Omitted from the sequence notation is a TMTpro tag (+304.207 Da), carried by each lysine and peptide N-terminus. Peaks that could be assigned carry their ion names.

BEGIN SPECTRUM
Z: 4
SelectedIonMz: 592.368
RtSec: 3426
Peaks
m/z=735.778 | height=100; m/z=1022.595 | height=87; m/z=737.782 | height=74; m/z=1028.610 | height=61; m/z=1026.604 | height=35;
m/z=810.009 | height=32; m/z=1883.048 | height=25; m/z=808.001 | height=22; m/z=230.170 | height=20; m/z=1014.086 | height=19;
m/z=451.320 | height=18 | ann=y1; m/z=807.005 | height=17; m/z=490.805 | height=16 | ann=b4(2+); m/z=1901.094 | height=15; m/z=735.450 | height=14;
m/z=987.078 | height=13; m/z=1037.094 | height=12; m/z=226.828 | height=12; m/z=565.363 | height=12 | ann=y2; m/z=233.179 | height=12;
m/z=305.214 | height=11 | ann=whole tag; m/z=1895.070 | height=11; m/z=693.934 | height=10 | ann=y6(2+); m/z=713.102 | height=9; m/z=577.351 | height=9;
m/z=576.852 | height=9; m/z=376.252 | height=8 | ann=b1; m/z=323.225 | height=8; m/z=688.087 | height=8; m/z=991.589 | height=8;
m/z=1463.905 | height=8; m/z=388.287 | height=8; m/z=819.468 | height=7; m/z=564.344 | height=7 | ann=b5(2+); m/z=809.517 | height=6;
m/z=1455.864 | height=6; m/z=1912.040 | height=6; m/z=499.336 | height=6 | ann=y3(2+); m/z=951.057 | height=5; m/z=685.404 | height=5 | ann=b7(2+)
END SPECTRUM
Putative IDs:
1. AGKDFLEKNK - high
PTMs: only the fixed ones | Molecular formula: C83[13C]28H184N18[15N]8O28 | Theoretical neutral mass: 2365.4476 Da | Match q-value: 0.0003 | Protein: Peptidyl-prolyl cis-trans isomerase (fkpA, Q6MK44) | Residues: 101-110 | Protein's organism: Bdellovibrio bacteriovorus

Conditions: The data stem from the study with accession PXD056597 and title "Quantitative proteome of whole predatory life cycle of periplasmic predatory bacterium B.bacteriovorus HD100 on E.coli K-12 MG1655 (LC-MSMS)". The sample material stems from Bdellovibrio bacteriovorus HD100. The sample: strain: HD100 and K-12 MG1655; material: cell pellet; genotype: wild type; medium: Ca/HEPES buffer. Digestion: trypsin. Instrument: Orbitrap Fusion Lumos.